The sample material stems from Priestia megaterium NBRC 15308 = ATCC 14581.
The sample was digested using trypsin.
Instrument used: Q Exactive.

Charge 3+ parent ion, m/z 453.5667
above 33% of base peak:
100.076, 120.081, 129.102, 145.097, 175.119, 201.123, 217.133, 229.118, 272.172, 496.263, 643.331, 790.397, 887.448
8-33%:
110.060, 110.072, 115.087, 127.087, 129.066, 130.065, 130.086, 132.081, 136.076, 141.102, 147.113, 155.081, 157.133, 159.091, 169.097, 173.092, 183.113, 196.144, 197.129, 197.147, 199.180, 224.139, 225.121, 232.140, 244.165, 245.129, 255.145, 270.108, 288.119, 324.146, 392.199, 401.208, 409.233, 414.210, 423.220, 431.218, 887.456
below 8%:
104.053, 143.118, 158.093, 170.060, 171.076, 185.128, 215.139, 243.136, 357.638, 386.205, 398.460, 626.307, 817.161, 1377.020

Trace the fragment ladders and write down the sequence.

The precursor at m/z 453.5667 with charge 3+ has a neutral mass of 1357.678 Da.

y series, C-terminal end first, starting from the mass of water plus a proton (19.018):
y1 175.119: +156.101 = R
y2 272.172: +97.053 = P
y3 409.233: +137.061 = H
y4 496.263: +87.030 = S
y5 643.331: +147.068 = F
y6 790.397: +147.066 = F
y7 887.456: +97.059 = P
Last y -> MH+ (whole peptide): 471.23 = an unassigned stretch

The b series goes from the N-terminus, and its starting value is a proton (1.007):
b2 173.092: +172.085 = possibly A + T (order not shown)
b3 288.119: +115.027 = D
b4 401.208: +113.089 = L/I

Between the cleavages of b 401.208 and y 887.456, by the precursor mass: 71.03 = A

From these steps alone: [172.085]DLAPFFSHPR. Mass does not tell L from I, so L stands for either.

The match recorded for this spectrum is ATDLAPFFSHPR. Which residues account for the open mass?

AT weighs 172.085, for the gap of 172.085.
Calculated mass 1357.678 Da; observed 1357.678 Da.

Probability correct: 0.99
Annotated peaks: 110.07 Imm-H, 120.08 Imm-F, 141.10 int. AP-CO, 145.10 a2, 155.08 b2-H2O, 157.13 int. LA-CO, 158.09 y1-NH3, 169.10 int. AP, 173.09 b2, 175.12 y1, 185.13 int. LA, 201.12 int. DL-CO, 217.13 int. PF-CO, 229.12 int. DL, 245.13 int. PF, 255.15 y2-NH3, 270.11 b3-H2O, 272.17 y2, 288.12 b3, 392.20 int. PFF, 401.21 b4, 409.23 y3, 496.26 y4, 626.31 y5-NH3, 643.33 y5, 790.40 y6, 887.46 y7